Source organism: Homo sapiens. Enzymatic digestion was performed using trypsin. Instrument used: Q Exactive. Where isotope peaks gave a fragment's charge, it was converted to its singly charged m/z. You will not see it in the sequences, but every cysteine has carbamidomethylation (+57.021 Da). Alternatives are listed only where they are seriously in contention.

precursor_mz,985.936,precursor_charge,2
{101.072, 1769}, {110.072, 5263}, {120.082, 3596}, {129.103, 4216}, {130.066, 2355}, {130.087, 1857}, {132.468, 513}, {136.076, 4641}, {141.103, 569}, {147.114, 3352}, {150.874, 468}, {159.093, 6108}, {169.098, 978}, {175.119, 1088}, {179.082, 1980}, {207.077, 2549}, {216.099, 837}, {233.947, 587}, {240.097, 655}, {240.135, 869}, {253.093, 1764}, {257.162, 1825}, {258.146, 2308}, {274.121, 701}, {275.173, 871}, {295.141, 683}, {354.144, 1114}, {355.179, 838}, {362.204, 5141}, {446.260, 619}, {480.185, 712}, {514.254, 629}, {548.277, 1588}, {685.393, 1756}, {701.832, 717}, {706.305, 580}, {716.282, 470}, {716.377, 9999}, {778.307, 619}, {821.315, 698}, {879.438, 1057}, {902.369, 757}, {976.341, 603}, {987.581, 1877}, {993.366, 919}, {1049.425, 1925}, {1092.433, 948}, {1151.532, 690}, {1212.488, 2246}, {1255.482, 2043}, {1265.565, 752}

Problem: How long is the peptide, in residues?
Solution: A total of 17 residues.

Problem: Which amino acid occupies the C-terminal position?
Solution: Lysine [K].

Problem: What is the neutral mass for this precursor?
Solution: 1969.857 Da, where the mass equals 2 times (m/z − 1.00728).

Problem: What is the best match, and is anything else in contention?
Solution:
* [+43.0058]-YFSGAHDGDVYPAWSQK (prob. 0.90)

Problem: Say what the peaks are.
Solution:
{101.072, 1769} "Imm-Q", {110.072, 5263} "Imm-H", {120.082, 3596} "Imm-F", {129.103, 4216} "y1-H2O", {130.066, 2355} "?", {130.087, 1857} "y1-NH3", {132.468, 513} "?", {136.076, 4641} "Imm-Y", {141.103, 569} "internal PA-CO", {147.114, 3352} "y1", {150.874, 468} "?", {159.093, 6108} "Imm-W", {169.098, 978} "internal PA", {175.119, 1088} "?", {179.082, 1980} "a1", {207.077, 2549} "b1", {216.099, 837} "internal SQ", {233.947, 587} "?", {240.097, 655} "?", {240.135, 869} "?", {253.093, 1764} "internal HD", {257.162, 1825} "y2-H2O", {258.146, 2308} "y2-NH3", {274.121, 701} "internal WS", {275.173, 871} "y2", {295.141, 683} "?", {354.144, 1114} "b2", {355.179, 838} "internal PAW", {362.204, 5141} "y3", {446.260, 619} "?", {480.185, 712} "b4-H2O", {514.254, 629} "?", {548.277, 1588} "y4", {685.393, 1756} "?", {701.832, 717} "y12^2+", {706.305, 580} "b6", {716.282, 470} "?", {716.377, 9999} "y6", {778.307, 619} "?", {821.315, 698} "b7", {879.438, 1057} "y7", {902.369, 757} "?", {976.341, 603} "?", {987.581, 1877} "?", {993.366, 919} "b9", {1049.425, 1925} "?", {1092.433, 948} "b10", {1151.532, 690} "?", {1212.488, 2246} "?", {1255.482, 2043} "b11", {1265.565, 752} "y11"